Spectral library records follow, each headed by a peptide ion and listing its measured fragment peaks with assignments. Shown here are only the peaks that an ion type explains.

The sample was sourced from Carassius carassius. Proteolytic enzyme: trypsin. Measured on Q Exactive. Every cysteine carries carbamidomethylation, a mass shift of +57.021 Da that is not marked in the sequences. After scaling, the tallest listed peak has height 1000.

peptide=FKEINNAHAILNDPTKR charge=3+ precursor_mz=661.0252
175.119 <115> y1
199.108 <24> internal-PT
200.139 <49> internal-IN-CO
228.134 <36> internal-IN
230.151 <44> internal-TK
276.170 <128> b2
357.175 <66> internal-EIN
405.211 <62> b3
477.742 <150> b8(2+)
501.316 <650> y4
655.344 <71> parent-NH3(3+)
730.393 <67> y6
843.466 <292> y7
844.946 <87> y15-NH3(2+)
956.562 <166> y8
1025.518 <282> b9
1027.590 <168> y9
1463.761 <281> y13
1576.853 <416> y14
1705.898 <1000> y15
1834.001 <190> y16
Conf.: firm